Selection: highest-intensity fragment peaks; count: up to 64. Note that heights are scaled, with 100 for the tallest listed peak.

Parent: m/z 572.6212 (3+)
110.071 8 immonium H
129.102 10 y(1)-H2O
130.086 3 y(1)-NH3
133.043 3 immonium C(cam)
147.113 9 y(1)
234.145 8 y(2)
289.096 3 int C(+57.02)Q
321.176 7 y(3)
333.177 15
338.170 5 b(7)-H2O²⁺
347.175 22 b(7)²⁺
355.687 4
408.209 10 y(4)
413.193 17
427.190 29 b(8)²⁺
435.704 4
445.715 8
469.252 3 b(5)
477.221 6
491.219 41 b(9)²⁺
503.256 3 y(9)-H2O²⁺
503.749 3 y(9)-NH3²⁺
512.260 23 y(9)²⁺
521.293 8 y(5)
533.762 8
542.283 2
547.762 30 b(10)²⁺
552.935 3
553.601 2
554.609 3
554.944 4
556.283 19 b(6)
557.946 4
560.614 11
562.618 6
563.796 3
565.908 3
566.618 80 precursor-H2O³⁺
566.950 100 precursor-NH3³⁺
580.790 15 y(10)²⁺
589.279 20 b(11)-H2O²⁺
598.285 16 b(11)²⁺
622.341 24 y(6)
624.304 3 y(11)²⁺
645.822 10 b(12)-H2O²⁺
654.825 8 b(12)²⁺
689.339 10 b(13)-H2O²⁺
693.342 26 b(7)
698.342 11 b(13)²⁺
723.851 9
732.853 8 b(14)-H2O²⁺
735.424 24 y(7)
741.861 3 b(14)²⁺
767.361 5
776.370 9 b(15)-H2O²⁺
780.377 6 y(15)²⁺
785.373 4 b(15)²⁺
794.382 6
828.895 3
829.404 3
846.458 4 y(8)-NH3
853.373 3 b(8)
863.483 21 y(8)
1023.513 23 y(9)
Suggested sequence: RGPASSHC(+57.02)QLTLSSSK
Reliability: 99%
Other possibilities: none
Modifications: carbamidomethylation on C8; Molecular formula: C69H118N24O25S; Mass error: -0.2 ppm; Matched intensity: 84%; Bond coverage: 12 of 15; Measured neutral mass: 1714.842 Da; Order not fixed by the main ion series: G2-S5

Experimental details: MS2 fragmentation method: HCD. Sample: chemically synthesised peptides.